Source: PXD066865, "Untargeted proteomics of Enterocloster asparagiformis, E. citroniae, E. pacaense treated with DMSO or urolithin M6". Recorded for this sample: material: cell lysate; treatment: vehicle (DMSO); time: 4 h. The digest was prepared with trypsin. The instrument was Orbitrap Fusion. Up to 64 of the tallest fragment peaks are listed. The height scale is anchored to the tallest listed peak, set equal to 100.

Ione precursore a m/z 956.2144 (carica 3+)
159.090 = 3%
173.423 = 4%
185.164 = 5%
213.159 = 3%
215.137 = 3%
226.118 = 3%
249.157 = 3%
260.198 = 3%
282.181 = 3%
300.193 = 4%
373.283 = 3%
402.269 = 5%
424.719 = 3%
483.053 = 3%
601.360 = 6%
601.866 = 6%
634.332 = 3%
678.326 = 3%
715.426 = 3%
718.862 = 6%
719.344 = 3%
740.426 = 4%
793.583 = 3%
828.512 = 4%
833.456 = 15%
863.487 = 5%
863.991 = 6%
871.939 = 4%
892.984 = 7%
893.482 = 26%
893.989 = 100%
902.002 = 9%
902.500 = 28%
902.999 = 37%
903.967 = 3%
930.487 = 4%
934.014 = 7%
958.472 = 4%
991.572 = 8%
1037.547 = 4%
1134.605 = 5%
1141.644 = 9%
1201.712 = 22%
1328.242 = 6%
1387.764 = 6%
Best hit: VISVLDRTKEPGALGEPLYLDVVAALK
Probability: 90%
Other candidates: none found
Mods: none
Elemental formula: C131H220N32O39
Calculated mass: 2865.6215 Da
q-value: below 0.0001
From protein: Pyruvate:ferredoxin oxidoreductase (nifJ, A0A3E2VL12)
Location: 323-349
Species: Enterocloster citroniae
Observed mass: 2865.621 Da
Peak labels:
* 185.164 = a2
* 213.159 = b2
* 226.118 = internal PGA
* 260.198 = y2
* 282.181 = b3-H2O
* 300.193 = b3
* 402.269 = y4
* 601.360 = y11++
* 601.866 = y11++ isotope
* 715.426 = y7
* 740.426 = b14++
* 828.512 = y8
* 833.456 = b16++
* 863.487 = y17++
* 863.991 = y17++ isotope
* 991.572 = y9
* 1141.644 = b10
* 1201.712 = y11
* 1387.764 = y13